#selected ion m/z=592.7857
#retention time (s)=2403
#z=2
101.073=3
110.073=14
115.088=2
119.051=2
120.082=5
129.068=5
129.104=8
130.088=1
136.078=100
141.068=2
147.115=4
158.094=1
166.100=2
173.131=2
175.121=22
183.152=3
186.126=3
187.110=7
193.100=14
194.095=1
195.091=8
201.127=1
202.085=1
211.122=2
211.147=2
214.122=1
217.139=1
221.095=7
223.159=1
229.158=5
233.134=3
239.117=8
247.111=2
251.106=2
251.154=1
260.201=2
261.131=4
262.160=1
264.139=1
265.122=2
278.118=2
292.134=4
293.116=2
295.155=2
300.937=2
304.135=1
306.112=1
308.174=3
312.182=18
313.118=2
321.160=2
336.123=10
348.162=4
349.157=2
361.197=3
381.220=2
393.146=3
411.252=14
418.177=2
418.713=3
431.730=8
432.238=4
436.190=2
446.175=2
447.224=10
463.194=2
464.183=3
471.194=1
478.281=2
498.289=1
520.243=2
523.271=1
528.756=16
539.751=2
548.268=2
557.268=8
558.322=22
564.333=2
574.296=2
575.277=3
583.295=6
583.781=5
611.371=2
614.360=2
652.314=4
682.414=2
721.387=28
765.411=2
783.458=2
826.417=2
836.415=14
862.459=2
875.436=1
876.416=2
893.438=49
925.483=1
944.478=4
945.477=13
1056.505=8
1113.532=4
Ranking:
- AGYGDYFVHR	secure
Mods: none; Calculated monoisotopic mass: 1183.5411 Da; Intensity explained: 69%; Cleavages seen: 9 of 9; Residues whose order the peaks leave open: none
Annotated peaks:
y1: 175.121
y2: 312.182
y3: 411.252
y4: 558.322
y5: 721.387
y5²⁺: 361.197
y6: 836.415
y6²⁺: 418.713
y7: 893.438
y7²⁺: 447.224
y8: 1056.505
y8²⁺: 528.756
y9: 1113.532
y9²⁺: 557.268
b2: 129.068
b3: 292.134
b4: 349.157
b5: 464.183
y1-NH3: 158.094
y2-NH3: 295.155
y7-H2O: 875.436
y7-NH3: 876.416
y8-NH3²⁺: 520.243
b5-H2O: 446.175
a2: 101.073
a3: 264.139
a4: 321.160
a5: 436.190
precursor-H2O²⁺: 583.781
int(GY-CO): 193.100
int(GY): 221.095
int(GYG): 278.118
int(YGD): 336.123
int(GYGD): 393.146
Imm-H: 110.073
Imm-F: 120.082
Imm-Y: 136.078

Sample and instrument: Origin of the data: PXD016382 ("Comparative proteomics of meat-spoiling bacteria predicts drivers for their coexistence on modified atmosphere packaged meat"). Sample details: material: bacterial cells; medium: meat simulation medium; time: exponential growth phase. Proteolysis: trypsin. Precursors were fragmented using HCD; instrument: Q Exactive HF-X.